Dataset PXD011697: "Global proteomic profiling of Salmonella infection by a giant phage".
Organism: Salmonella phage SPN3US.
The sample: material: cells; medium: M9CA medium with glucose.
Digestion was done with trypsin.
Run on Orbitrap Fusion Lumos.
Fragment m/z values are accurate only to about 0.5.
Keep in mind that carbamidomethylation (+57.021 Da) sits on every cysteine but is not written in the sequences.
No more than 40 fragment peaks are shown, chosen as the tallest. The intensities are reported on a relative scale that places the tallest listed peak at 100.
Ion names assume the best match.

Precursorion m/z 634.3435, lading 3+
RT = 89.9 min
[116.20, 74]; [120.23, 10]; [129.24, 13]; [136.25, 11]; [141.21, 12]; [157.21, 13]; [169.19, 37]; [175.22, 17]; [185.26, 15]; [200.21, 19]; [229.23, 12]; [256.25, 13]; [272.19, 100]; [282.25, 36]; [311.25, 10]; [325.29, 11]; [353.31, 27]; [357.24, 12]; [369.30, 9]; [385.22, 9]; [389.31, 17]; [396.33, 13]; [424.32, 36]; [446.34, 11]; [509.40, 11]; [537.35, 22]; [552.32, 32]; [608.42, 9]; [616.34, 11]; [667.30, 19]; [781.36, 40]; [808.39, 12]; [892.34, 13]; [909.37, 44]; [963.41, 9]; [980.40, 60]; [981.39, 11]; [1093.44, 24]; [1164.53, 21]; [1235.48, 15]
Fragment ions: y1-H2O 157.21, y1 175.22, b3 272.19, a4 357.24, b8²⁺ 369.30, b4 385.22, y3 389.31, y4 552.32, y5 667.30, y6 781.36, b9 808.39, y7-NH3 892.34, y7 909.37, y8-NH3 963.41, y8 980.40, y8 iso1 981.39, y9 1093.44, y10 1164.53, y11 1235.48
Peptide candidates:
#1 GAE(me)IPALAALAQNDYTIR | 0.90
Modified residues: methylation on E3
Chemical formula: C84H137N23O27
Calculated mass: 1900.0054 Da
Mass error: +1.7 ppm
Intensity explained: 54%
Cleavages seen: 12 of 17
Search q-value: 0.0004
From protein: Putative major capsid protein (SPN3US_0075, G5DEG8)
Protein's organism: Salmonella phage